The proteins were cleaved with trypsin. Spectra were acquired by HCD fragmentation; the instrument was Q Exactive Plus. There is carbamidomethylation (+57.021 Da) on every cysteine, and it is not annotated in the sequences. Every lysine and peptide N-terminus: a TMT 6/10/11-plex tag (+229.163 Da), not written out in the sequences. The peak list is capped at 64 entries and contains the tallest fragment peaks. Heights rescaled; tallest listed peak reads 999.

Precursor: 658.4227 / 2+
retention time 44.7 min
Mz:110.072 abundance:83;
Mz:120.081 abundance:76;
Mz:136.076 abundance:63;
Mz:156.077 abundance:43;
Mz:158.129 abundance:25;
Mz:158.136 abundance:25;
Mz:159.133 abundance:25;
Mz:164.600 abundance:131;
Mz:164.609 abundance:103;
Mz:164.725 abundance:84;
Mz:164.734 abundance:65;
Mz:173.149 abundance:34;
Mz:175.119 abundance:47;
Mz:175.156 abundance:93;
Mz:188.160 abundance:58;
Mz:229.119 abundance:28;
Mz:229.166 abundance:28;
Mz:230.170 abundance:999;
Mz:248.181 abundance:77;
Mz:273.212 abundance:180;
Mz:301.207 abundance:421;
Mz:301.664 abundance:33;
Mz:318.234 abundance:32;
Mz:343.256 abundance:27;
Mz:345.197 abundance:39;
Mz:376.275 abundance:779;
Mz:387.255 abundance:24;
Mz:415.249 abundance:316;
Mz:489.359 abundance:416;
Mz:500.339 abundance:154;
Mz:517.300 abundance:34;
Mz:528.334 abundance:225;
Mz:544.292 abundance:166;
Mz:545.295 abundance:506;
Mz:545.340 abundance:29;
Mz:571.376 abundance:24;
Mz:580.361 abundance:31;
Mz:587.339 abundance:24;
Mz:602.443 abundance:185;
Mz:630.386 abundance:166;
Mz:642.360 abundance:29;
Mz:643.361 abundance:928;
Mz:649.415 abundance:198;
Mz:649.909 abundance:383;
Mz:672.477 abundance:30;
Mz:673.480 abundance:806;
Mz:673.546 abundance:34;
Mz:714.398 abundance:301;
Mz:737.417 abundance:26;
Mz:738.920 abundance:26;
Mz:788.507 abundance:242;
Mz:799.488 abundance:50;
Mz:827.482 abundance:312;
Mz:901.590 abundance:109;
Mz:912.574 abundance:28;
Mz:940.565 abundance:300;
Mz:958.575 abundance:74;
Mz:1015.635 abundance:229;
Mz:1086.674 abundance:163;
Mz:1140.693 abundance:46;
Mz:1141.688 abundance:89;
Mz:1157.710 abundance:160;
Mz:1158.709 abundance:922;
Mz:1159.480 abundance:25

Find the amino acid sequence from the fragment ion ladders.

Neutral mass 1314.831 Da (precursor m/z 658.4227, 2+).

From a start of water plus a proton (19.018), the y ions read from the C-terminal end:
y1 376.275: +357.257 = K(+229.16)
y2 489.359: +113.084 = L/I
y3 602.443: +113.084 = L/I
y4 673.480: +71.037 = A
y5 788.507: +115.027 = D
y6 901.590: +113.083 = L/I
y7 1015.635: +114.045 = N
Going from the last y ion to the whole peptide (MH+): 300.20 = A with the terminal +229.16

Take a proton (1.007) as the start and read the b series from the N-terminus:
b1 301.207: +300.200 = A with the terminal +229.16
b2 415.249: +114.042 = N
b3 528.334: +113.085 = L/I
b4 643.361: +115.027 = D
b5 714.398: +71.037 = A
b6 827.482: +113.084 = L/I
b7 940.565: +113.083 = L/I
Subtracting water and the last b ion from MH+: 357.26 = K(+229.16)

ANLDALLK matches; calculated mass 1314.828 Da. Caveat: nothing in these steps tells L from I.

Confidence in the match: 0.99
What each peak is:
229.119  int LD
230.170  whole tag
273.212  a1
301.207  b1
376.275  y1
387.255  a2
415.249  b2
489.359  y2
500.339  a3
528.334  b3
602.443  y3
643.361  b4
649.415  parent-18^2
649.909  parent-17^2
673.480  y4
714.398  b5
788.507  y5
799.488  a6
827.482  b6
901.590  y6
912.574  a7
940.565  b7
1015.635  y7